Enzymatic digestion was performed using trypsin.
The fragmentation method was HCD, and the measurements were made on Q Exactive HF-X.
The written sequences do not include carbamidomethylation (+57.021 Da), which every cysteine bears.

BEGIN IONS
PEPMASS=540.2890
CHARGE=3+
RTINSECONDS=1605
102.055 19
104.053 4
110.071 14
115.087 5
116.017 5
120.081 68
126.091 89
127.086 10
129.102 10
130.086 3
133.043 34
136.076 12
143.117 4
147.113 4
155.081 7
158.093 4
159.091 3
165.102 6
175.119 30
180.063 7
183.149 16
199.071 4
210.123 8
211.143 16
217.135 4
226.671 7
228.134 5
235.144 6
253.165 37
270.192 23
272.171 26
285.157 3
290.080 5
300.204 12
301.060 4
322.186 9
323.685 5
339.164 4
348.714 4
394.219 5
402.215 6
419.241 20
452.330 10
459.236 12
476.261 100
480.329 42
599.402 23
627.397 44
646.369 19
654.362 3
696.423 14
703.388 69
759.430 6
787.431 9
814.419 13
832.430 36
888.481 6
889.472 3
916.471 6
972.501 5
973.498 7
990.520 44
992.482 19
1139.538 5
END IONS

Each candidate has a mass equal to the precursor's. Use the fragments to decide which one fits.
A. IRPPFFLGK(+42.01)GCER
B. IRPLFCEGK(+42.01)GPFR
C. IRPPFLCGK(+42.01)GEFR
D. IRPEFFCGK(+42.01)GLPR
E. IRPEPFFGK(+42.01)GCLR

B; IRPLFCEGK(+42.01)GPFR.

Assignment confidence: 99%
Fragment ions:
imm E 102.055
imm F 120.081
imm K(ac)-NH3 126.091
b2-NH3 2+ 127.086
imm C(cam) 133.043
imm K(ac) 143.117
int GP 155.081
y1-NH3 158.093
y1 175.119
int PL-CO 183.149
y3 2+ 210.123
int PL 211.143
int GK(+42.01) 228.134
b2-NH3 253.165
b2 270.192
int GK(+42.01)G 285.157
int CE 290.080
y2 322.186
y5 2+ 323.685
b6 2+ 394.219
y3-NH3 402.215
y3 419.241
y4-NH3 459.236
y4 476.261
b4 480.329
a5 599.402
b5 627.397
y5 646.369
y6 703.388
a6 759.430
b6 787.431
y7-H2O 814.419
y7 832.430
a7 888.481
b7 916.471
b8 973.498
y9 1139.538